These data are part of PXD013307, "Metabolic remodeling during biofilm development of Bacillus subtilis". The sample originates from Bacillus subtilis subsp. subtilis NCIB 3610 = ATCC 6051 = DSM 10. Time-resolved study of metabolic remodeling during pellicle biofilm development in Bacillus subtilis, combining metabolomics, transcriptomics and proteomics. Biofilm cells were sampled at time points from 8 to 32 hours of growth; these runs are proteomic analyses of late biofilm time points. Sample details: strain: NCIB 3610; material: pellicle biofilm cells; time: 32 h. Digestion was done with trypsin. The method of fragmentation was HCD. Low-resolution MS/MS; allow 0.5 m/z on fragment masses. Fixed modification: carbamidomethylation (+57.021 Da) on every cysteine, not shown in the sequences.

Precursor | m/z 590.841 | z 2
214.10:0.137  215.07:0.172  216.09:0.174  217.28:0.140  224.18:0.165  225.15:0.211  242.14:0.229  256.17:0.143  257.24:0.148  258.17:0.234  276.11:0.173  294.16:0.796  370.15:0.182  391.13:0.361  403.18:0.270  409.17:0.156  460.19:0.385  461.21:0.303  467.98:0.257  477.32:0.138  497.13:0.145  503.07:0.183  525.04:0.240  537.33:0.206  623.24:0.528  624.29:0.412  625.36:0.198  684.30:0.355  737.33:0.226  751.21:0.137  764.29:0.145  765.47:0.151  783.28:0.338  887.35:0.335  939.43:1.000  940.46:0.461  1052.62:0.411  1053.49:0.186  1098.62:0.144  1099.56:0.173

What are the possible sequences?
KIGVVFQDFK (confidence 0.99)

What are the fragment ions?
214.10 (a2); 224.18 (b2-H2O); 225.15 (b2-NH3); 242.14 (b2); 276.11 (y2-H2O); 294.16 (y2); 370.15 (a4); 409.17 (y3); 497.13 (b5); 537.33 (y4); 684.30 (y5); 783.28 (y6); 887.35 (b8); 939.43 (y8); 940.46 (y8 iso1); 1052.62 (y9); 1053.49 (y9 iso1)

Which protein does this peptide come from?
Cell division ATP-binding protein FtsE (ftsE, O34814), residues 80 to 89.

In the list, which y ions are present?
y2, y3, y4, y5, y6, y8 and y9.

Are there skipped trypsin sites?
Number missed: 1, directly after K1.